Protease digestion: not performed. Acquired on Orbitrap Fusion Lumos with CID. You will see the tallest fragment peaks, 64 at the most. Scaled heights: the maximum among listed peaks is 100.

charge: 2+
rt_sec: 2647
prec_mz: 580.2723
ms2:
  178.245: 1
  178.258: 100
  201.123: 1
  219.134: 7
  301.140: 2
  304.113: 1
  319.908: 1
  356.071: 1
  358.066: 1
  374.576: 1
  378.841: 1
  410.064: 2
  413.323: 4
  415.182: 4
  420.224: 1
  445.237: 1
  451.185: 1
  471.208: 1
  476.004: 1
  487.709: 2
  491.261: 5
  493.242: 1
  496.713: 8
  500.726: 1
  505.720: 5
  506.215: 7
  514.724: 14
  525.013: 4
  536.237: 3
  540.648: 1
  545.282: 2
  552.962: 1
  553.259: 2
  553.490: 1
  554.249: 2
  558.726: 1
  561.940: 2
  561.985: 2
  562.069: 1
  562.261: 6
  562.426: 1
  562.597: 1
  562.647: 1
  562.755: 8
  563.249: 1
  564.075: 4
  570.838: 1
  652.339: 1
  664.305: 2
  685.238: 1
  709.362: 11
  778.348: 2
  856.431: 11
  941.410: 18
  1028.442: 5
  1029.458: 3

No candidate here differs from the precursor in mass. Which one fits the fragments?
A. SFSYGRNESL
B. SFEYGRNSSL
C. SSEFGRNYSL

Final answer: C, SSEFGRNYSL. b and y ion matches: 5 for A, 5 for B and 13 for C.

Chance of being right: 99%
Fragment annotation: 201.123 y(2)-18 | 219.134 y(2) | 304.113 b(3) | 451.185 b(4) | 471.208 b(8)^2 | 493.242 y(8)^2 | 505.720 b(9)-18^2 | 506.215 b(9)-17^2 | 514.724 b(9)^2 | 652.339 y(5) | 664.305 b(6) | 709.362 y(6) | 778.348 b(7) | 856.431 y(7) | 941.410 b(8) | 1028.442 b(9)